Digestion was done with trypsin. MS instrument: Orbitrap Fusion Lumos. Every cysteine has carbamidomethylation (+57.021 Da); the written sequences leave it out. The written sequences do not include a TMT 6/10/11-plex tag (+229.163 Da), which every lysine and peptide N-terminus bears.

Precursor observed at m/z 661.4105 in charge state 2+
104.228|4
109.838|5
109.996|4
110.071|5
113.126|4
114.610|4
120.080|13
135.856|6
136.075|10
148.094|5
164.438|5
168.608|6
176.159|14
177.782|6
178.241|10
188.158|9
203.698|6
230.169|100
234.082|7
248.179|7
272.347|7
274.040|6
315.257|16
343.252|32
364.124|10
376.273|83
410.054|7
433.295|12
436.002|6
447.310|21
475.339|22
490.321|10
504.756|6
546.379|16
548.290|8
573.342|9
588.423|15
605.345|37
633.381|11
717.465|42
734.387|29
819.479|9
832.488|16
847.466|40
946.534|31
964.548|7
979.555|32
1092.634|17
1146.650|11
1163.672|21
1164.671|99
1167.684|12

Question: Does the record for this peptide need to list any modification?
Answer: No.

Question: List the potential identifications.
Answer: LFDELVK - secure, 99%

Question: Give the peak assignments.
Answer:
- immonium F, 120.080
- intact tag, 230.169
- a1, 315.257
- b1, 343.252
- y1, 376.273
- y2, 475.339
- b2, 490.321
- y3, 588.423
- b3, 605.345
- y4, 717.465
- b4, 734.387
- a5, 819.479
- y5, 832.488
- b5, 847.466
- b6, 946.534
- y6, 979.555

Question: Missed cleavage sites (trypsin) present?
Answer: No.

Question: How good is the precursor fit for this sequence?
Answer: The error is +0.4 ppm, given a calculated m/z of 661.4102.